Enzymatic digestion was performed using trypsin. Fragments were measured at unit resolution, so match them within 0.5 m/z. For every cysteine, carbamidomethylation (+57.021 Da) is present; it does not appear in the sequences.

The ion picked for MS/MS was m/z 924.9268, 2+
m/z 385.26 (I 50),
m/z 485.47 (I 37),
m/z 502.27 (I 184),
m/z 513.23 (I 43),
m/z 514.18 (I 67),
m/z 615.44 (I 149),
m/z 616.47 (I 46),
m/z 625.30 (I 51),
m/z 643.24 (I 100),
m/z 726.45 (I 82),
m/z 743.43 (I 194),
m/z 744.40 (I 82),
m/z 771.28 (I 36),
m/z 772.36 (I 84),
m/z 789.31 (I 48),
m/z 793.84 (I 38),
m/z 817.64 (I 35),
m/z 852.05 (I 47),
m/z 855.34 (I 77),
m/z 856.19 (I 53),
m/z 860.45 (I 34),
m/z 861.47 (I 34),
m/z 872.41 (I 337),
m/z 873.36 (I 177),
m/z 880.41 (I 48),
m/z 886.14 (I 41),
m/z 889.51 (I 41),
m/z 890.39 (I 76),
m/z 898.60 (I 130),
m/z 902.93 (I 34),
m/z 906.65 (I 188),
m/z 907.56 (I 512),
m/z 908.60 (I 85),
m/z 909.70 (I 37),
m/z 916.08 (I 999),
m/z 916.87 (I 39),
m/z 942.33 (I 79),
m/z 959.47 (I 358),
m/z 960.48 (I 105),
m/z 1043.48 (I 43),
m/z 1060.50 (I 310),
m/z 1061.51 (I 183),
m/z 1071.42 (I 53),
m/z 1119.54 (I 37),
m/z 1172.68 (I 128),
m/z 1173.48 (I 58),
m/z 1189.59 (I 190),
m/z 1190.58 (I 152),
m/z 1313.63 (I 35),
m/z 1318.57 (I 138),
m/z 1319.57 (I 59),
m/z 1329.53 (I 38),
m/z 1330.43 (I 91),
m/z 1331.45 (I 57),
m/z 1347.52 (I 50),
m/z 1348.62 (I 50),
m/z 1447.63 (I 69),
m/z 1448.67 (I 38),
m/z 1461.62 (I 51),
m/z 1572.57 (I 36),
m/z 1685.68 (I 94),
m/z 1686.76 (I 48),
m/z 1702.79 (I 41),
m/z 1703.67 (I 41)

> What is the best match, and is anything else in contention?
{"QSADEEETSEQLNQIK": "high, 99%"}

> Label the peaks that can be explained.
y4	502.27
b5-H2O	513.23
b5-NH3	514.18
y5	615.44
y5 iso1	616.47
b6-NH3	643.24
y6-NH3	726.45
y6	743.43
y6 iso1	744.40
b7-H2O	771.28
b7-NH3	772.36
b7	789.31
y7-NH3	855.34
y7-NH3 iso1	856.19
y7	872.41
y7 iso1	873.36
b8	890.39
precursor-H2O 2+	916.08
y8	959.47
y8 iso1	960.48
y9-NH3	1043.48
y9	1060.50
y9 iso1	1061.51
y10	1189.59
y10 iso1	1190.58
y11	1318.57
b12-H2O	1329.53
b12-NH3	1330.43
b12-NH3 iso1	1331.45
b12	1347.52
b12 iso1	1348.62
y12	1447.63
y12 iso1	1448.67
b13	1461.62
b14-NH3	1572.57
b15-NH3	1685.68
b15-NH3 iso1	1686.76

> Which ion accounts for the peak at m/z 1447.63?
The ion y12 gives the peak at m/z 1447.63; it corresponds to the last 12 residues (EEETSEQLNQIK), charge 1+.

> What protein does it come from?
DUF4200 domain-containing protein (A0A8W8KB25), residues 268 to 283.

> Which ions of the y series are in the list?
y4, y5, y6, y7, y8, y9, y10, y11 and y12.

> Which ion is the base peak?
The ion precursor-H2O 2+ accounts for m/z 916.08: the whole peptide after loss of water.